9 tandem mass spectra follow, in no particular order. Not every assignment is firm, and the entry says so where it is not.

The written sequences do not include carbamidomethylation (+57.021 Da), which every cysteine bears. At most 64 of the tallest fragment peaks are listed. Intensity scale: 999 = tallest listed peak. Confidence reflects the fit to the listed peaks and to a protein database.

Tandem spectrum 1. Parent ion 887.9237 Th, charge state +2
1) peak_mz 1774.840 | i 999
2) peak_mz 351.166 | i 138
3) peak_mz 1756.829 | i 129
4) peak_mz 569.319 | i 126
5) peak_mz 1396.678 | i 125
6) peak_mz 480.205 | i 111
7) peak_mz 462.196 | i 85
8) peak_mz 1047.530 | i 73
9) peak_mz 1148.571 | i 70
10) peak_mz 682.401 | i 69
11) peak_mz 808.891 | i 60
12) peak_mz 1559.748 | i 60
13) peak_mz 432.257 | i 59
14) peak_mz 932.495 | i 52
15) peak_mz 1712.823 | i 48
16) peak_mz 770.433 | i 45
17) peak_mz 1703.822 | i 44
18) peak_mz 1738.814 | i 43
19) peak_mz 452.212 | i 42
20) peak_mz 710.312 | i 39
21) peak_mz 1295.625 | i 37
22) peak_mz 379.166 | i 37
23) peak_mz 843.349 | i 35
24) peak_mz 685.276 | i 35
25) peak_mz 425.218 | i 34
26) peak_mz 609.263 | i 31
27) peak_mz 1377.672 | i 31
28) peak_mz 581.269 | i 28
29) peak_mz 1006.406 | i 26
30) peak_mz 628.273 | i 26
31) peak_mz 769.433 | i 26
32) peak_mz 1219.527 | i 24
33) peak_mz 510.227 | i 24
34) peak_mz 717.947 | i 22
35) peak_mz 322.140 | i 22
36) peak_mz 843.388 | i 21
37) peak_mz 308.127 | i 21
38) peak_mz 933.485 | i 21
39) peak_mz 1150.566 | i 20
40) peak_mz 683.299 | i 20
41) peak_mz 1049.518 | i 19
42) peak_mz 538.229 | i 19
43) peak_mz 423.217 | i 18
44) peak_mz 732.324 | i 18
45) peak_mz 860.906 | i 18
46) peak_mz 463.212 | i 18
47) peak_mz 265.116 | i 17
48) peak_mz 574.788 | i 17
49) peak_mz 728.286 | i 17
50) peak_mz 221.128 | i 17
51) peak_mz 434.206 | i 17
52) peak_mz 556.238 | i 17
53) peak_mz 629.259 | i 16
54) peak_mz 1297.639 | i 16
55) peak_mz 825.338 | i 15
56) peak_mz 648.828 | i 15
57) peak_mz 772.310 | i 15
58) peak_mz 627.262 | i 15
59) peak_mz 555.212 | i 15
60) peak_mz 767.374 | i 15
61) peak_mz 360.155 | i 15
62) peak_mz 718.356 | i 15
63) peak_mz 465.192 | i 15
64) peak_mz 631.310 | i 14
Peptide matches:
1. ASGYTFTDYSIHWVK (prob. 75%)
2. anything else (prob. 25%)
Peak identities: 322.14 (internal-GYT), 351.17 (a4), 379.17 (b4), 432.26 (y3), 452.21 (a5), 462.20 (b5-H2O), 480.21 (b5), 569.32 (y4), 574.79 (y9++), 609.26 (b6-H2O), 682.40 (y5), 710.31 (b7-H2O), 769.43 (y6), 808.89 (y13++), 825.34 (b8-H2O), 843.35 (b8), 843.39 (y14-H2O++), 932.50 (y7), 1006.41 (b9), 1047.53 (y8), 1148.57 (y9), 1295.63 (y10), 1396.68 (y11), 1559.75 (y12), 1703.82 (y14), 1774.84 (p)

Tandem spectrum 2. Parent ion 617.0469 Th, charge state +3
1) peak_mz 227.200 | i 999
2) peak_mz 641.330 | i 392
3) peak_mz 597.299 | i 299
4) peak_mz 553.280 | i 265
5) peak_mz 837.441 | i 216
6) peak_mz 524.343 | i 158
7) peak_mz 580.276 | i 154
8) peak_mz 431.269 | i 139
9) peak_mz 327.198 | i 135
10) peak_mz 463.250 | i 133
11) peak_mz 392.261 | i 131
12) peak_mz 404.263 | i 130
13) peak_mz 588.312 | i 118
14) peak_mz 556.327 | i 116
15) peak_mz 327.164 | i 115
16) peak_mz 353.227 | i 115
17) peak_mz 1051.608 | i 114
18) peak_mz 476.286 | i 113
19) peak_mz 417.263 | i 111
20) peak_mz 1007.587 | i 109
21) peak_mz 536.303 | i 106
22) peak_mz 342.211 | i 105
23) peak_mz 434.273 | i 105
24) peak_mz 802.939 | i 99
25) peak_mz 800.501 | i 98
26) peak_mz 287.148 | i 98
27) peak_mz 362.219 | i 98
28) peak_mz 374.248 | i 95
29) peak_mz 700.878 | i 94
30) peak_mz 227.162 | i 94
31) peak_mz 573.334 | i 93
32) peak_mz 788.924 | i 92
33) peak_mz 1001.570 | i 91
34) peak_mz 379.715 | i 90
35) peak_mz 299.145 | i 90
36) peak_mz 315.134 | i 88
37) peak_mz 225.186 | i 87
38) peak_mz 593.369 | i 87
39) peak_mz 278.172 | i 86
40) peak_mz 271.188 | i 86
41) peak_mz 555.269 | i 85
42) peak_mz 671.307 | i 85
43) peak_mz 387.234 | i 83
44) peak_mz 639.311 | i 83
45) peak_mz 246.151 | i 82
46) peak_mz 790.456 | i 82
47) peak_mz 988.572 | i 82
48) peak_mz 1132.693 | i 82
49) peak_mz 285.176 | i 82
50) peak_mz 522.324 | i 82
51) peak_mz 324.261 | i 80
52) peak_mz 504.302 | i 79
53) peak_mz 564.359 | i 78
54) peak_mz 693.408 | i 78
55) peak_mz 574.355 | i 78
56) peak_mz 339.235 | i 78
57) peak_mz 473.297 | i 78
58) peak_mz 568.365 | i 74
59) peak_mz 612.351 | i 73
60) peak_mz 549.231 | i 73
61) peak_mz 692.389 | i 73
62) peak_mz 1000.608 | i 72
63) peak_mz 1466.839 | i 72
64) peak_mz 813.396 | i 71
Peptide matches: no peptide assigned

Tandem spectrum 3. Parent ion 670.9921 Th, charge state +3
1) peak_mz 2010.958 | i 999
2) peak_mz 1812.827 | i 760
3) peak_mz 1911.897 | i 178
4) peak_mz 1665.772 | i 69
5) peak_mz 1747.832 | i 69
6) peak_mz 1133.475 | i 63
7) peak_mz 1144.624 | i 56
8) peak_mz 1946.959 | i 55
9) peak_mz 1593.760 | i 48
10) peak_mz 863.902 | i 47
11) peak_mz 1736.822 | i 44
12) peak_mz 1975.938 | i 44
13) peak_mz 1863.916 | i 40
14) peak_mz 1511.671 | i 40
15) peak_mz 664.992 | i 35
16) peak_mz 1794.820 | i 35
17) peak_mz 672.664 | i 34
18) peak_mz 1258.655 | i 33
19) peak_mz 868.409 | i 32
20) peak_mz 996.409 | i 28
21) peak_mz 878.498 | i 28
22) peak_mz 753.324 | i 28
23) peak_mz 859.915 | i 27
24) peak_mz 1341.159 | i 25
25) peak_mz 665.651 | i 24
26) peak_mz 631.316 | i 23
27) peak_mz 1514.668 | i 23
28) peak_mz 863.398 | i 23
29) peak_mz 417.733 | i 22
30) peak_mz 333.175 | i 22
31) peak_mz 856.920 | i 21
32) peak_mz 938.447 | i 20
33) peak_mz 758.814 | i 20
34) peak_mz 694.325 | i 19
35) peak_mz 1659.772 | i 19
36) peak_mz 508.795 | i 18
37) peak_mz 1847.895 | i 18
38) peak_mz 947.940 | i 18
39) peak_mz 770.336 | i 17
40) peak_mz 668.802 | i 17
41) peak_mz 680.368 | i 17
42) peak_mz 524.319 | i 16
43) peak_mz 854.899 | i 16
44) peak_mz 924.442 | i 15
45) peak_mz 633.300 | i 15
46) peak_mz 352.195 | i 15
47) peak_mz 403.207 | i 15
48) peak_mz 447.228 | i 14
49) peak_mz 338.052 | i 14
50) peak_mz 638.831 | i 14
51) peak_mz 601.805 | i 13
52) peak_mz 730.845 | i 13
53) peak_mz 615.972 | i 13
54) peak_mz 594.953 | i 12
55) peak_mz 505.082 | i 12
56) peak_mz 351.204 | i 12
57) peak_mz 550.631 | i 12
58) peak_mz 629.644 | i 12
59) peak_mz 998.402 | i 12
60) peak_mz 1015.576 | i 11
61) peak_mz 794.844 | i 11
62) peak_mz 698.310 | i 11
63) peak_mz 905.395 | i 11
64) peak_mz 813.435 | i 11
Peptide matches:
1. VVSTLHIQHQDWM[+15.9949]SGKE (prob. 90%)
2. VVSTLHIQHQDW[+15.9949]MSGKE (prob. 5%)
Positional isomers that this scan does not fully resolve.
Elemental formula: C87H135N25O28S
Error: -4.2 ppm
Cleavage: one end was not made by the enzyme
Peak identities under the best match: 333.18 (y3), 352.20 (internal-TLH), 664.99 (p-H2O+++), 753.32 (y6), 854.90 (y14-NH3++), 859.92 (b15-NH3++), 863.40 (y14++), 863.90 (y14++ 13C), 868.41 (b15++), 878.50 (b8), 947.94 (y16-NH3++), 996.41 (y8), 1015.58 (b9), 1133.48 (y9), 1258.66 (b11), 1511.67 (y12), 1794.82 (y15-H2O), 1812.83 (y15), 1847.90 (y16-CH4SO), 1863.92 (b16), 1911.90 (y16), 2010.96 (p)

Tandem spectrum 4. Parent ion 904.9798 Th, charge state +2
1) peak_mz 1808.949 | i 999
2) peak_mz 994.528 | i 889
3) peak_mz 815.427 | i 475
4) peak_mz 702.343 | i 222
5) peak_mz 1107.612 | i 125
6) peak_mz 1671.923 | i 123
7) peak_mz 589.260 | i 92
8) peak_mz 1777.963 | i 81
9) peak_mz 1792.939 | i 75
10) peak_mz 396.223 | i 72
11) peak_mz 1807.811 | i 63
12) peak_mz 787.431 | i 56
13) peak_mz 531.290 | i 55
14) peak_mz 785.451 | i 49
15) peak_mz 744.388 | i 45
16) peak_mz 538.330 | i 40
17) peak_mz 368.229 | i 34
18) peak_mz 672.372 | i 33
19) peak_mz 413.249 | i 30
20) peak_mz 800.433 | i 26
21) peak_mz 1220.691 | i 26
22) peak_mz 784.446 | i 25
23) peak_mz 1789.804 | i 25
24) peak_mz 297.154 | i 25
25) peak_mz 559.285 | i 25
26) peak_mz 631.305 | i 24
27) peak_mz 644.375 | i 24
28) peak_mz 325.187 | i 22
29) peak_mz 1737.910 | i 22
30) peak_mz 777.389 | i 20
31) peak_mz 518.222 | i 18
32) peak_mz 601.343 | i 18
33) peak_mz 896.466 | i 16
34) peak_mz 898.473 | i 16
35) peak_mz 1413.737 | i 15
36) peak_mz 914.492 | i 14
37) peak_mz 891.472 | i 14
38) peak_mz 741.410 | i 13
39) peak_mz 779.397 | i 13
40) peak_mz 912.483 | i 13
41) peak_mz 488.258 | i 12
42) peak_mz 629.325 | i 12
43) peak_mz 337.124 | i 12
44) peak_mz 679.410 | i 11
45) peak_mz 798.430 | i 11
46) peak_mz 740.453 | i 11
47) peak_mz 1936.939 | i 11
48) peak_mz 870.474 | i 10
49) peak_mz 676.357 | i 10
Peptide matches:
1. APQEYILPPPAEQLSR (prob. 40%)
2. anything else (prob. 60%)
Peak identities: 297.15 (b3), 518.22 (internal-PQEY), 589.26 (b5), 631.31 (internal-PQEYI), 702.34 (b6), 744.39 (internal-PQEYIL), 787.43 (a7), 815.43 (b7), 896.47 (p-NH3++), 912.48 (b8), 994.53 (y9), 1107.61 (y10), 1220.69 (y11), 1737.91 (y15), 1808.95 (p)

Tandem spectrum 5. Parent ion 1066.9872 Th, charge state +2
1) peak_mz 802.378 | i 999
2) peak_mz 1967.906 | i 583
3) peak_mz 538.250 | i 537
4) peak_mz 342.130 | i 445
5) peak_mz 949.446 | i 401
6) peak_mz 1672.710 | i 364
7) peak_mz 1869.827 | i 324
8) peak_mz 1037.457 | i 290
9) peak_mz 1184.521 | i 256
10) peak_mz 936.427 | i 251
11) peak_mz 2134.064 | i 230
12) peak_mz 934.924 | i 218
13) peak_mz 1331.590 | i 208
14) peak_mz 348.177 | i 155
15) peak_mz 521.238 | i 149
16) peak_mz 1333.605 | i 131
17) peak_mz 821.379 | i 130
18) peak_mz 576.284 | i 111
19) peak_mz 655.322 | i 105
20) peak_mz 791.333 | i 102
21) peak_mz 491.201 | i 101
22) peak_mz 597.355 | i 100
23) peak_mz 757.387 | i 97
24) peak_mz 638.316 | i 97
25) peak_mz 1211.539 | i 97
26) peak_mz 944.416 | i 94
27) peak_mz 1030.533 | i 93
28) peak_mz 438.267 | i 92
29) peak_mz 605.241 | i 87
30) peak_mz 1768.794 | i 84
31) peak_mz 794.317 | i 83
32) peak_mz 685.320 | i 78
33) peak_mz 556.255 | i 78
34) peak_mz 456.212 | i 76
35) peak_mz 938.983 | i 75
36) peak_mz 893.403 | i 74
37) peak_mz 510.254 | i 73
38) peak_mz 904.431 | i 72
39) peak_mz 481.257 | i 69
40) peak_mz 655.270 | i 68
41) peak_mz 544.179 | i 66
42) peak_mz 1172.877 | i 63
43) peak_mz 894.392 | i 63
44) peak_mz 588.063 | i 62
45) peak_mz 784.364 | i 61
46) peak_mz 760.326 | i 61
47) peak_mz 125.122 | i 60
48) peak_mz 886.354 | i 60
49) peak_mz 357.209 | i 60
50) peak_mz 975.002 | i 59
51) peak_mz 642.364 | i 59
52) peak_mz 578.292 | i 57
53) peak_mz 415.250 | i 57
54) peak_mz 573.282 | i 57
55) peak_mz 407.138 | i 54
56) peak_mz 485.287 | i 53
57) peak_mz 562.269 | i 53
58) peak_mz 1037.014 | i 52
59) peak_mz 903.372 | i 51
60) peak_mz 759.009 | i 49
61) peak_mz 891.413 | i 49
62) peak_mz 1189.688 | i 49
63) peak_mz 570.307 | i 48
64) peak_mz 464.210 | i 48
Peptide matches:
1. VSLTCM[+15.9949]ITDFFPEDITVE (prob. 90%)
Elemental formula: C94H145N19O33S2
Error: -4.5 ppm
Cleavage: one end was not made by the enzyme
Peak identities: 342.13 (internal-PED), 348.18 (y3), 521.24 (internal-FFPE), 556.26 (internal-PEDIT), 576.28 (y5), 655.32 (internal-PEDITV), 757.39 (b7-CH4SO), 784.36 (y7-H2O), 802.38 (y7), 821.38 (b7), 949.45 (y8), 1037.46 (b9), 1184.52 (b10), 1211.54 (y10), 1331.59 (b11), 1672.71 (b14), 1967.91 (b17-H2O)

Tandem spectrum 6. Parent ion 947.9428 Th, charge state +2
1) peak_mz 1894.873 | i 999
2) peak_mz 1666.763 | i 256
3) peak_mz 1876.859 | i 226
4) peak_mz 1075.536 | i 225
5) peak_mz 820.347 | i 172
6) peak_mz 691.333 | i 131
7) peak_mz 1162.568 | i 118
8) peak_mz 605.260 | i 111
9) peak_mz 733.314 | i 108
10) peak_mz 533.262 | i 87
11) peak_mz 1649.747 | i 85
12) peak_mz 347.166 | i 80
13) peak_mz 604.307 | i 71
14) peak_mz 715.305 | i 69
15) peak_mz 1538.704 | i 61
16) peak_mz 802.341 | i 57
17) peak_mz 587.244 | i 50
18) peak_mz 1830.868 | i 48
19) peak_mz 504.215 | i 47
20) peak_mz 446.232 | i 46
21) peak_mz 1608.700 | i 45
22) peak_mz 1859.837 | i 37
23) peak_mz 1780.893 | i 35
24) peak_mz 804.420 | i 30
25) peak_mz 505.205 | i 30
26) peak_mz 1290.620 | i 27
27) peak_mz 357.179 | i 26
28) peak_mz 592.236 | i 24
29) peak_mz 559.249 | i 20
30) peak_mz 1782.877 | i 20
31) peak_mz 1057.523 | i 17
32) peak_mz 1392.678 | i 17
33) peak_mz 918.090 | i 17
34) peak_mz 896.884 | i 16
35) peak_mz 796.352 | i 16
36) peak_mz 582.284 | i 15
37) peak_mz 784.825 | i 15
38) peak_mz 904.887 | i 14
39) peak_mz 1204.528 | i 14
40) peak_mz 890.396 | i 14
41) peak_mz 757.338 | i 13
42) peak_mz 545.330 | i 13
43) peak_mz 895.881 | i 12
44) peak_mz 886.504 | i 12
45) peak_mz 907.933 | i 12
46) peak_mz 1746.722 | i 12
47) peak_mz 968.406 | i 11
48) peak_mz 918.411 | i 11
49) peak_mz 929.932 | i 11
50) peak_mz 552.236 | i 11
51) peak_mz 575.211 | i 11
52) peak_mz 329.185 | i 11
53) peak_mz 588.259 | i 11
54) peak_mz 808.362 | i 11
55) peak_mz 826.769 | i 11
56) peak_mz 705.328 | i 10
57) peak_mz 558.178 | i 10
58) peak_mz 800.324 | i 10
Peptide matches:
1. DIQM[+15.9949]TQSTSSLSAS[-18.0106]LGDR (prob. 10%)
2. DIQM[+15.9949]TQSTSSLS[-18.0106]ASLGDR (prob. 10%)
3. DIQM[+15.9949]TQSTS[-18.0106]SLSASLGDR (prob. 5%)
4. DIQM[+15.9949]TQSTSS[-18.0106]LSASLGDR (prob. 5%)
5. anything else (prob. 70%)
Positional isomers that this scan does not fully resolve.
Peak identities under the best match: 329.19 (a3), 347.17 (y3), 357.18 (b3), 504.22 (b4), 505.21 (internal-QM[+15.9949]TQ), 587.24 (b5-H2O), 605.26 (b5), 715.31 (b6-H2O), 733.31 (b6), 802.34 (b7-H2O), 820.35 (b7), 1057.52 (y11-H2O), 1075.54 (y11), 1162.57 (y12), 1290.62 (y13), 1538.70 (y15), 1649.75 (y16-NH3), 1666.76 (y16), 1894.87 (p)

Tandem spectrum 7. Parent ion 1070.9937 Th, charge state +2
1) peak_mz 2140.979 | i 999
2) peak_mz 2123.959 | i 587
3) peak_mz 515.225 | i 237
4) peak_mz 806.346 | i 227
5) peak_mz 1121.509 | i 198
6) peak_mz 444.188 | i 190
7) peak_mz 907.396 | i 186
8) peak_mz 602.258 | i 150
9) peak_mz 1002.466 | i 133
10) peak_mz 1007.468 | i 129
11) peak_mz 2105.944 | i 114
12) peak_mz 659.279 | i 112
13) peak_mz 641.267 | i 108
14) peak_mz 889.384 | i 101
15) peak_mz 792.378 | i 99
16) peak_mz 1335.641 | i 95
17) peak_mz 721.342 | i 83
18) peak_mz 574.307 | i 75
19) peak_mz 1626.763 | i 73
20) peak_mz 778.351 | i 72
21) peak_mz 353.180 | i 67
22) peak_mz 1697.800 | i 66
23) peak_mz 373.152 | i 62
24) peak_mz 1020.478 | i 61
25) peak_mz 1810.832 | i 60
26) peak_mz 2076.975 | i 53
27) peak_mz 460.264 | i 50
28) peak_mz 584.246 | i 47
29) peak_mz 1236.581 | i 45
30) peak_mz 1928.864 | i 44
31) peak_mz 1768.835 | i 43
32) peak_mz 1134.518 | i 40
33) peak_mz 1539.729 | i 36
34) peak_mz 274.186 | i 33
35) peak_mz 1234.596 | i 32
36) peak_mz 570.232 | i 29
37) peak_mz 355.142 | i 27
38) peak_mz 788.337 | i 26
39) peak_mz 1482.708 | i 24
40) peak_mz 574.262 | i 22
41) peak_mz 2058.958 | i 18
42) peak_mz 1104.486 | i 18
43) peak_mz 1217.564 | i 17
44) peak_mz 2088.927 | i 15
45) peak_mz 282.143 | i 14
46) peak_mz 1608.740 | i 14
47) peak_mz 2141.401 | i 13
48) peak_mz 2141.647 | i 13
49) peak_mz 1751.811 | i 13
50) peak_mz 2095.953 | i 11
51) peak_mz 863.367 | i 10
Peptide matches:
1. SGNGGAATTAEENGSMM[+31.9898]RVIR (prob. 20%)
2. SGNGGAATTAEENGSM[+31.9898]MRVIR (prob. 20%)
3. anything else (prob. 60%)
Positional isomers that this scan does not fully resolve.
Peak identities under the best match: 355.14 (b5-H2O), 373.15 (b5), 444.19 (b6), 515.23 (b7), 1335.64 (y11-H2O), 1608.74 (y14-H2O), 1626.76 (y14), 1697.80 (y15), 1751.81 (y16-NH3), 1768.84 (y16), 2140.98 (p)

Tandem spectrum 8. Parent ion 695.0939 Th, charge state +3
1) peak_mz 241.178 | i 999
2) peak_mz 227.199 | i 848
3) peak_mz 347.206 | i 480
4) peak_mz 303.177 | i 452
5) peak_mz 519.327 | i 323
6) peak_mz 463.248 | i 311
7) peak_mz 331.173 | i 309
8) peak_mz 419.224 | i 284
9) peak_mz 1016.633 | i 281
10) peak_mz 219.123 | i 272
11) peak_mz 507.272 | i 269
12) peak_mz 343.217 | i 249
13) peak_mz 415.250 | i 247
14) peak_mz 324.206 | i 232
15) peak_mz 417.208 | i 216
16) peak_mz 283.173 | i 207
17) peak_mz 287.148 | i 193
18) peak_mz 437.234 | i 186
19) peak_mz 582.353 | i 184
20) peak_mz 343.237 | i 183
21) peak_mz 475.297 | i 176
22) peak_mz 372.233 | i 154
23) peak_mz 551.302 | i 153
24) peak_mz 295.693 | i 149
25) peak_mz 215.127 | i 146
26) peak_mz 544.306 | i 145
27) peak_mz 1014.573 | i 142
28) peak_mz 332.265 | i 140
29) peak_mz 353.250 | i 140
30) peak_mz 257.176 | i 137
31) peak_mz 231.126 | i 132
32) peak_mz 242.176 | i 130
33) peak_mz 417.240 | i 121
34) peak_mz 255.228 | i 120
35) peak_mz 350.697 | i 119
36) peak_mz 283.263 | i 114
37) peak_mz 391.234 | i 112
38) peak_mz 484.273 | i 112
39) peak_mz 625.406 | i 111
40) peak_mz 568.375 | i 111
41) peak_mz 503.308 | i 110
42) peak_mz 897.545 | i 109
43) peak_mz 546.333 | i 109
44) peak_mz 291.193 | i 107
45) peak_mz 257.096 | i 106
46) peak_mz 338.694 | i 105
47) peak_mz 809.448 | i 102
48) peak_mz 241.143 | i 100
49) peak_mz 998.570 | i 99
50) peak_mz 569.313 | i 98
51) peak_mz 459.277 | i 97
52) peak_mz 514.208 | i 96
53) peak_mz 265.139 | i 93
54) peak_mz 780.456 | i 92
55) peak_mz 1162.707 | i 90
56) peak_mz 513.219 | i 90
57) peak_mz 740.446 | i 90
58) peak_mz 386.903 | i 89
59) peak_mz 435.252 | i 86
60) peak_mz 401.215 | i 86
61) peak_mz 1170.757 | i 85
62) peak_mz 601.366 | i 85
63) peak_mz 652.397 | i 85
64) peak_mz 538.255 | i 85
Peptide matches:
1. K[+4.0251]IAVVVVGFPATSLPEGR[+6.0201]AR[+6.0201] (prob. 50%)
2. anything else (prob. 50%)
Peak identities: 582.35 (y5-H2O), 897.55 (y8), 998.57 (y9)

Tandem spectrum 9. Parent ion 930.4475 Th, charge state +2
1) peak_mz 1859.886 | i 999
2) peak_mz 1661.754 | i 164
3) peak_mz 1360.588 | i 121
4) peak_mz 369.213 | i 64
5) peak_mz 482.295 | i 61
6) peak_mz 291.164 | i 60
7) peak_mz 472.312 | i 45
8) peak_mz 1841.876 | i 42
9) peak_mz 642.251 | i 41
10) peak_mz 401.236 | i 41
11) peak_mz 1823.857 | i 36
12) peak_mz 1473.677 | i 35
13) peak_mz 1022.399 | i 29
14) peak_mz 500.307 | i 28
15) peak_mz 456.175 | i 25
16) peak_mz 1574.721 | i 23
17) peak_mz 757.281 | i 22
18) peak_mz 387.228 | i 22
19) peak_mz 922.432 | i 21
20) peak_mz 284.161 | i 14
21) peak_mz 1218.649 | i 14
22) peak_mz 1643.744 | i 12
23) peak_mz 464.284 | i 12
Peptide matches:
1. VVSTLPFQHQDWMSGK (prob. 40%)
2. anything else (prob. 60%)
Peak identities: 291.16 (y3), 369.21 (b4-H2O), 387.23 (b4), 401.24 (internal-VSTL), 482.30 (b5-H2O), 500.31 (b5), 1360.59 (y11), 1473.68 (y12), 1574.72 (y13), 1643.74 (y14-H2O), 1661.75 (y14), 1859.89 (p)

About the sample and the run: The sample material stems from Rattus norvegicus. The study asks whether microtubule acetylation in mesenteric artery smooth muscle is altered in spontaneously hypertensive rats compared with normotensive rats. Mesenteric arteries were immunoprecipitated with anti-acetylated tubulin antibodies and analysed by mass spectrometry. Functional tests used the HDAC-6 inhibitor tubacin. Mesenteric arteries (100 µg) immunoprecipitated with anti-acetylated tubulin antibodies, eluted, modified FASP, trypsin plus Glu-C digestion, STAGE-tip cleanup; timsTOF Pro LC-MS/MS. Cleavage enzyme: trypsin. The peptides were measured on timsTOF Pro. Note that fragments of known charge are reported as if singly charged.